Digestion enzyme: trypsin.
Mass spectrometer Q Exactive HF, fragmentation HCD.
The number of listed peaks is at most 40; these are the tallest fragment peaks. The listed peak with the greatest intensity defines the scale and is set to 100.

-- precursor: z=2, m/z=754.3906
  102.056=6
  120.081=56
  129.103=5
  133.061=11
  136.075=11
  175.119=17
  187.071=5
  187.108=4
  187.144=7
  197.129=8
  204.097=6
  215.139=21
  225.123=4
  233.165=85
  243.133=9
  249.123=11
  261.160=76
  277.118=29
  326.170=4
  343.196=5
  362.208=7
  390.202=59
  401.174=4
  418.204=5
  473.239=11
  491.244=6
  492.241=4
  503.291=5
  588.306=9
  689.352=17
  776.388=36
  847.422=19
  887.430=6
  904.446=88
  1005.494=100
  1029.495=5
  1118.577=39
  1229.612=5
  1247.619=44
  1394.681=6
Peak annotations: y1 +R 175.119; y3 +NE 418.204; y5 +GL 588.306; y6 +T 689.352; y7 +S 776.388; y8 +A 847.422; y9 +G 904.446; y10 +T 1005.494; y11 +L 1118.577; y12 +E 1247.619; y13 +F 1394.681; b2 +IF 261.160; b3 +E 390.202; b4 +L 503.291; y3-17 401.174; y12-18 1229.612; a2 233.165; a3 362.208; internal LT-28 187.144; internal LT-18 197.129; internal LT 215.139; internal EL-18 225.123; internal EL 243.133; internal FE-28 249.123; internal FE 277.118; internal LTGA 343.196; imm E 102.056; imm F 120.081
First choice: IFELTGASTGLNER (99%)
Mods: none
Calculated mass: 1506.7678 Da
Precursor mass error: -0.8 ppm
Explained intensity: 91%
Backbone bonds with an ion: 11 of 13
Measured neutral mass: 1506.767 Da